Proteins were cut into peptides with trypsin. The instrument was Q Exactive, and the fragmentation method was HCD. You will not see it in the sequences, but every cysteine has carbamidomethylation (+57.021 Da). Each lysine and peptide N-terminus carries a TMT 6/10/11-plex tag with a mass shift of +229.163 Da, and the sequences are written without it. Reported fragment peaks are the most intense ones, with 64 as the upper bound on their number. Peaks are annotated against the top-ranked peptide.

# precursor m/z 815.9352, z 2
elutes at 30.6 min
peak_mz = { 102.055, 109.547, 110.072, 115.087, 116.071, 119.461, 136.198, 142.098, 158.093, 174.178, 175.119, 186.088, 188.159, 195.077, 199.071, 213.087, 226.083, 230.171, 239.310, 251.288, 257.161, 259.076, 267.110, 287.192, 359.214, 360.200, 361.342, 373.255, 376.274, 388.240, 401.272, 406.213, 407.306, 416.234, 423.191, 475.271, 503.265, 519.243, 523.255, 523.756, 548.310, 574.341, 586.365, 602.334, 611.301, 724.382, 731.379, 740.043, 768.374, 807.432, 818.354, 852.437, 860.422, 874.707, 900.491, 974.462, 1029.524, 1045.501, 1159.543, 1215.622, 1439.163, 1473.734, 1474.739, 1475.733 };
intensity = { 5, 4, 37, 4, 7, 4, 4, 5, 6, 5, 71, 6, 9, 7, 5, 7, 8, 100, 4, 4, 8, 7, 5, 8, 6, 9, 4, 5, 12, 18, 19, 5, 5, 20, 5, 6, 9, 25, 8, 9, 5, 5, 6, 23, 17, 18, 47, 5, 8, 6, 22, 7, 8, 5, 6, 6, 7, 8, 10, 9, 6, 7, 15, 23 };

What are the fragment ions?
102.055 immonium E; 158.093 y(1)-NH3; 175.119 y(1); 230.171 intact tag; 257.161 y(2)-NH3; 287.192 b(1); 373.255 y(3); 388.240 a(2); 416.234 b(2); 475.271 a(3); 503.265 b(3); 574.341 a(4); 586.365 y(5); 602.334 b(4); 731.379 b(5); 860.422 b(6); 900.491 y(8); 974.462 b(7); 1029.524 y(9); 1045.501 b(8); 1159.543 b(9); 1215.622 y(11)

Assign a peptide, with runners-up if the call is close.
GESVEENANVVVR
Assignment confidence: 99%

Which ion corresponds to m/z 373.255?
The ion y(3) gives the peak at m/z 373.255; it corresponds to the last 3 residues (VVR), charge 1+.